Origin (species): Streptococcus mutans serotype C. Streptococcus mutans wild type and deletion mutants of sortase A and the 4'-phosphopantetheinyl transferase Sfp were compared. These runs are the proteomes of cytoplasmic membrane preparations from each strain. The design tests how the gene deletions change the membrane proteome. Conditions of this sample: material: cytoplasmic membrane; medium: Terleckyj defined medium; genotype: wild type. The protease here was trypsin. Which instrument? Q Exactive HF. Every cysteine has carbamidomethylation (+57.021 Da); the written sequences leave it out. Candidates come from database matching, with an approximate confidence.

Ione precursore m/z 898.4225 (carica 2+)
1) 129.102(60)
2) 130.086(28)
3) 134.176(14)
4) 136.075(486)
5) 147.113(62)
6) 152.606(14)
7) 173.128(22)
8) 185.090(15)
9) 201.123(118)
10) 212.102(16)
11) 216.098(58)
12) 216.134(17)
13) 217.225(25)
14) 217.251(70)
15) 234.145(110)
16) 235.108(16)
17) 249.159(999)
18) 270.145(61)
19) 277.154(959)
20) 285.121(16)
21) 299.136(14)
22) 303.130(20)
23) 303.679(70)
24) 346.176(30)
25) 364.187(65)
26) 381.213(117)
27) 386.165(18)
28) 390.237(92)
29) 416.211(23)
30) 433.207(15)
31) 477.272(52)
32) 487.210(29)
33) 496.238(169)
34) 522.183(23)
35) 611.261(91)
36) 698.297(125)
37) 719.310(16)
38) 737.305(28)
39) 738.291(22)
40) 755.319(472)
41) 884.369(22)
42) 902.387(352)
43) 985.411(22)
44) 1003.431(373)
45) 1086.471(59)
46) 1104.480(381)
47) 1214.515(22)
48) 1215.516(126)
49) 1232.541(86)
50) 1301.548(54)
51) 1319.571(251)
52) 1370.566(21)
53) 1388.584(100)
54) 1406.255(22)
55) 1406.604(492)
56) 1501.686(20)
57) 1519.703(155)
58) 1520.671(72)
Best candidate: LYISSQTTFGSDDFSK [0.99]
PTMs: none
Backbone bonds with an ion: 14 of 15
Observed mass: 1794.830 Da
Residues the ladder does not order: L1-Y2
Matched peaks:
147.113  y1 +K
234.145  y2 +S
381.213  y3 +F
496.238  y4 +D
611.261  y5 +D
698.297  y6 +S
755.319  y7 +G
902.387  y8 +F
1003.431  y9 +T
1104.480  y10 +T
1232.541  y11 +Q
1319.571  y12 +S
1406.604  y13 +S
277.154  b2 +LY
390.237  b3 +I
477.272  b4 +S
129.102  y1-H2O
130.086  y1-NH3
216.134  y2-H2O
364.187  y3-NH3
737.305  y7-H2O
738.291  y7-NH3
884.369  y8-H2O
1086.471  y10-H2O
1215.516  y11-NH3
1388.584  y13-H2O
1501.686  y14-H2O
249.159  a2
173.128  internal IS-CO
201.123  internal IS
216.098  internal SQ
235.108  internal FS
285.121  internal SSQ-H2O
303.130  internal SSQ
416.211  internal ISSQ
136.075  Y immonium